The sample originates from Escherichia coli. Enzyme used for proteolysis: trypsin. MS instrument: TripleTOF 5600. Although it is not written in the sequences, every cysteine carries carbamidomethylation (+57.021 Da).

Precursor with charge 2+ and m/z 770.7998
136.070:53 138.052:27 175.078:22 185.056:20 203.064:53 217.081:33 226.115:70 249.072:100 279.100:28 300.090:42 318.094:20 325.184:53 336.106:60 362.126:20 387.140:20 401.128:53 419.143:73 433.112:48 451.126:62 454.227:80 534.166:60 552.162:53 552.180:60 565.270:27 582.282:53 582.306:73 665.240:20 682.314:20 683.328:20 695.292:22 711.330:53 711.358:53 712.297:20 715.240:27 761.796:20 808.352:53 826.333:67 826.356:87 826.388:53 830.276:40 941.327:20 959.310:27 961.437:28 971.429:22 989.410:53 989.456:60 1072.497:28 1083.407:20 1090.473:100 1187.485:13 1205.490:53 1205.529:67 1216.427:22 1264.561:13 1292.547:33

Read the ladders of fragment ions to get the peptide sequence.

For the precursor at m/z 770.7998 in charge state 2+, the neutral mass is 1539.585 Da.

Reading the y ions from the C-terminus, with water plus a proton (19.018) as the start:
y2 249.072: +230.054 = a mass that would fit D + D
y3 336.106: +87.034 = S
y4 451.126: +115.020 = D
y5 552.180: +101.054 = T
y6 715.240: +163.060 = Y
y7 830.276: +115.036 = D
y8 959.310: +129.034 = E
y 1216.427: +257.117 = a gap, perhaps A + W, or E + Q
MH+ - last y ion: 324.17 = a gap that this step does not resolve

With a proton (1.007) as the starting point, the b ladder from the N-terminus reads:
b2 226.115: +225.108 = a gap, perhaps P + Q
b3 325.184: +99.069 = V
b4 454.227: +129.043 = E
b 582.282: +128.055 = a gap, perhaps Q, or A + G
b 711.330: +129.048 = E
b 826.356: +115.026 = D
b 989.410: +163.054 = Y
b 1090.473: +101.063 = T
b 1205.490: +115.017 = D
From the final b ion to the full peptide (MH+, water subtracted): 317.09 = a gap that this step does not resolve

Putting the steps together: <225.108>VE<128.055>EDYTDS<230.054>. This is not a full sequence.

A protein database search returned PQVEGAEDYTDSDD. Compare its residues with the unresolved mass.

225.108 Da is PQ, whose residues add up to 225.111.
128.055 Da is GA, whose residues add up to 128.059.
230.054 Da is DD, whose residues add up to 230.054.
Total: 1539.585 Da calculated, 1539.585 Da from the precursor.

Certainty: 99%
Assignments: 185.06 internal DS-H2O | 203.06 internal DS | 217.08 internal TD | 226.12 b(2) | 249.07 y(2) | 318.09 y(3)-H2O | 325.18 b(3) | 336.11 y(3) | 419.14 internal TDSD | 433.11 y(4)-H2O | 451.13 y(4) | 454.23 b(4) | 534.17 y(5)-H2O | 552.18 y(5) | 565.27 b(6)-NH3 | 582.28 b(6) | 711.33 b(7) | 715.24 y(6) | 761.80 parent-H2O++ | 808.35 b(8)-H2O | 826.36 b(8) | 830.28 y(7) | 959.31 y(8) | 971.43 b(9)-H2O | 989.41 b(9) | 1090.47 b(10) | 1187.49 b(11)-H2O | 1205.49 b(11) | 1216.43 y(11) | 1292.55 b(12)